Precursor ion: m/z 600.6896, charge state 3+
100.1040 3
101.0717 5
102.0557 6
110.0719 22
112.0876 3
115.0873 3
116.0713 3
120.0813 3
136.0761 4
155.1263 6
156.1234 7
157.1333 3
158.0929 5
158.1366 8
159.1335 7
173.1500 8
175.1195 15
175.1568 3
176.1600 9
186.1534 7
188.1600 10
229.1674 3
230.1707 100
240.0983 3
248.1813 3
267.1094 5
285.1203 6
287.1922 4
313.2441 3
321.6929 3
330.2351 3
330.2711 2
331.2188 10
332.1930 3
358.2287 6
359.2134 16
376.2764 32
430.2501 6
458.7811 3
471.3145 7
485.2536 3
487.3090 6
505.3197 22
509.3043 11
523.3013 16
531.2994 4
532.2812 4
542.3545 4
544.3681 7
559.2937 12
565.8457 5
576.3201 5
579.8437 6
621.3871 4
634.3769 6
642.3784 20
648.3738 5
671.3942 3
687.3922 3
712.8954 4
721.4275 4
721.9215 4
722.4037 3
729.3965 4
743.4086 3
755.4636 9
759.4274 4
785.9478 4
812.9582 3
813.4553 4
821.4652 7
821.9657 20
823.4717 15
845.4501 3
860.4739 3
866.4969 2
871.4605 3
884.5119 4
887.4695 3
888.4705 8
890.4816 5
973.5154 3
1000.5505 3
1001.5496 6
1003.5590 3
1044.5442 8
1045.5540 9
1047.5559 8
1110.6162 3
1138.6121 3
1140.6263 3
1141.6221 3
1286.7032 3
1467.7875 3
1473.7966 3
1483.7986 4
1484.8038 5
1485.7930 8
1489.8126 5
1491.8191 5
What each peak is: E immonium (102.0557); H immonium (110.0719); tag ion (230.1707); y3(2+) (321.6929); a1 (331.2188); b1 (359.2134); y1 (376.2764); b2 (430.2501); b4(2+) (458.7811); y2-18 (487.3090); y2 (505.3197); b5(2+) (523.3013); a3 (531.2994); b3 (559.2937); b6(2+) (579.8437); y6(2+) (621.3871); y3 (642.3784); b7(2+) (648.3738); int. AEK(+229.16)E (687.3922); b8(2+) (712.8954); y8(2+) (721.4275); y4 (755.4636); y5-18 (866.4969); y5 (884.5119)
Top candidate: (+229.16)-EAEK(+229.16)ELHEK(+229.16) - firm
Mods: a TMT 6/10/11-plex tag on the N-terminus, a TMT 6/10/11-plex tag on K4 and a TMT 6/10/11-plex tag on K9
Calculated mass: 1799.0397 Da
Share of listed intensity explained: 45%
Bond coverage: 8 of 8
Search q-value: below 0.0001
Order not shown by the fragments: none

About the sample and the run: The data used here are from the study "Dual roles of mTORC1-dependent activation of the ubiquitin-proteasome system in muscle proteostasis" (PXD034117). The sample material stems from Mus musculus. Sample conditions: material: skeletal muscle. enzyme=trypsin. Instrument of acquisition: Q Exactive HF.